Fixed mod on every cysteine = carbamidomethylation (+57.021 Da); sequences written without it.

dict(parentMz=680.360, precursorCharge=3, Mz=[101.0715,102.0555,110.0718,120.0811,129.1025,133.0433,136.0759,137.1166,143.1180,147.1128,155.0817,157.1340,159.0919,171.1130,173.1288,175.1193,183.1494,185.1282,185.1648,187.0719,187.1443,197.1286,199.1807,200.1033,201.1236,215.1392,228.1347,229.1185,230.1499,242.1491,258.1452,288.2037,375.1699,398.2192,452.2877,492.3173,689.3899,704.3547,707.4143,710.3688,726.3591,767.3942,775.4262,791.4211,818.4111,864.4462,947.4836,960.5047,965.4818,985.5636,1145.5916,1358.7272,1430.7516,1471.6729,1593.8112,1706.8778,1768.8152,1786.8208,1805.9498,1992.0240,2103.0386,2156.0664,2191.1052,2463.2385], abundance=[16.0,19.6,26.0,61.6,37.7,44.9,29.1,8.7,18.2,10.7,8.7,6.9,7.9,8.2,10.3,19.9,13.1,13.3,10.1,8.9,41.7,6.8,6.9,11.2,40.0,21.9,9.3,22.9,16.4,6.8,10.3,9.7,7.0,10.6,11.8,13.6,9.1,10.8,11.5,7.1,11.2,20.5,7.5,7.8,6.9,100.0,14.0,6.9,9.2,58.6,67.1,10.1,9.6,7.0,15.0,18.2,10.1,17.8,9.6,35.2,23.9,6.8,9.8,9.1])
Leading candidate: FLHVFFSSPLPGEEPLGR(+10)
Match confidence: very high, 99%
Runners-up: none close
PTMs: a heavy SILAC label on R18 | Calculated mass: 2038.0552 Da | Matched intensity: 27% | Bond coverage: 9 of 17 | Order not fixed by the main ion series: F1-H3, V4-F6, P9-L10, P15-L16
Ion assignments: 102.0555 -> E immonium, 110.0718 -> H immonium, 120.0811 -> F immonium, 185.1282 -> y1, 242.1491 -> y2, 398.2192 -> b3, 452.2877 -> y4, 710.3688 -> y6, 767.3942 -> y7, 791.4211 -> b6, 864.4462 -> y8, 947.4836 -> b8-H2O, 960.5047 -> y9-NH3, 965.4818 -> b8

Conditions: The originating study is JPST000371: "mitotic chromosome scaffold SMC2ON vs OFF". Sample species: Gallus gallus. Experimental condition: material: mitotic chromosome scaffold; silac mix: SMC2 on versus SMC2 off. The protein sample was treated with trypsin for digestion. Which instrument? LTQ Orbitrap Velos.